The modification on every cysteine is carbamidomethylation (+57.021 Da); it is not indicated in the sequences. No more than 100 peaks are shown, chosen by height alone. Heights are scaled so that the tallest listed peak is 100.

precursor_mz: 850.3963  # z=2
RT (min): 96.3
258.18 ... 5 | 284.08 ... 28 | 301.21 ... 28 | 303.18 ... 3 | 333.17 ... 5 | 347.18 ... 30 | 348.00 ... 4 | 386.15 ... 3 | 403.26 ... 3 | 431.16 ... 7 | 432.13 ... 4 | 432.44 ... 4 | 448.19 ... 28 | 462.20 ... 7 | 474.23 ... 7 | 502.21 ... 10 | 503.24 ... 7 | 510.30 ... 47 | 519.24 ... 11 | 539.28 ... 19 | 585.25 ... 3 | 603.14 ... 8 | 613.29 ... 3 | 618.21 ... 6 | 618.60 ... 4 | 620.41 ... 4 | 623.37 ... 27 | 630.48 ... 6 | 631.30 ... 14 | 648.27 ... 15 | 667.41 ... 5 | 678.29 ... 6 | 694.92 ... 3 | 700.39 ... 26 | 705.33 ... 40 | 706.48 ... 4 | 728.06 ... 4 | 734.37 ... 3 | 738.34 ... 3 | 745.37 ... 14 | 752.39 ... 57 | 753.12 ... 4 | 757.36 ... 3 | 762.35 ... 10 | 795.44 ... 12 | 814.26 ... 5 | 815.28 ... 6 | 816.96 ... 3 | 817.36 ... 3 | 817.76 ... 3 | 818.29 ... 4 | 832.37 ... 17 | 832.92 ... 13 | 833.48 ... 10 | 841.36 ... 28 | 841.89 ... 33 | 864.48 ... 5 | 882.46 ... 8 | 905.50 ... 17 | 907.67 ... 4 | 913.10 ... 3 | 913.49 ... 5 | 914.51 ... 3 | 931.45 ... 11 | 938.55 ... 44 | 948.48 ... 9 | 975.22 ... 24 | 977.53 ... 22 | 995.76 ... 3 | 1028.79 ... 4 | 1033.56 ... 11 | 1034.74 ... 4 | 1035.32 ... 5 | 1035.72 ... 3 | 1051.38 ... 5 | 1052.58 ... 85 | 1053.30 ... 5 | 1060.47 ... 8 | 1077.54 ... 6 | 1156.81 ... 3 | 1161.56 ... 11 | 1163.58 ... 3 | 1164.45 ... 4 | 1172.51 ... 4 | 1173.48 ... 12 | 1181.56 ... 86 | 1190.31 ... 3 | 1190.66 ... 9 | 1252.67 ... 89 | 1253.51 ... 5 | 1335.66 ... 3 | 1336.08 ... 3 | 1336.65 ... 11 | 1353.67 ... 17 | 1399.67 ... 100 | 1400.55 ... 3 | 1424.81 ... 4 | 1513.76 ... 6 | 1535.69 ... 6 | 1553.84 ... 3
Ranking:
- WNFAENSVELYAEK: 99%
Modifications: none
Elemental formula: C78H110N18O25
Calculated mass: 1698.7890 Da
Error: -6.4 ppm
Explained intensity: 70%
Bonds covered: 12 of 13
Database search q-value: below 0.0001
Protein: 40S ribosomal protein S3 (AB1Y20_010291, A0AB34K8H5)
Location: 77-90
Species: Prymnesium parvum
Neutral mass: 1698.778 Da
Interpreted peaks: 258.18 (y2-H2O) | 284.08 (b2-NH3) | 301.21 (b2) | 347.18 (y3) | 431.16 (b3-NH3) | 448.19 (b3) | 502.21 (b4-NH3) | 510.30 (y4) | 519.24 (b4) | 620.41 (a5) | 623.37 (y5) | 631.30 (b5-NH3) | 648.27 (b5) | 700.39 (y12^2) | 745.37 (b6-NH3) | 752.39 (y6) | 757.36 (y13^2) | 762.35 (b6) | 832.37 (b7-NH3) | 841.89 (precursor-H2O^2) | 931.45 (b8-NH3) | 938.55 (y8) | 948.48 (b8) | 1052.58 (y9) | 1060.47 (b9-NH3) | 1077.54 (b9) | 1163.58 (y10-H2O) | 1172.51 (b10-H2O) | 1173.48 (b10-NH3) | 1181.56 (y10) | 1190.66 (b10) | 1252.67 (y11) | 1253.51 (y11 iso1) | 1335.66 (b11-H2O) | 1336.65 (b11-NH3) | 1353.67 (b11) | 1399.67 (y12) | 1400.55 (y12 iso1) | 1424.81 (b12) | 1513.76 (y13) | 1535.69 (b13-H2O) | 1553.84 (b13)

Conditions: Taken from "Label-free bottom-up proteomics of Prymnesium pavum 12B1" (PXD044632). Sample organism: Prymnesium parvum. Conditions of this sample: strain: 12B1; material: lyophilized cell pellet; extract: tryptic peptides (urea/SDS lysate). For digestion, trypsin was used. Note that the data were acquired on Orbitrap Fusion with CID fragmentation. Fragment m/z values are accurate only to about 0.5.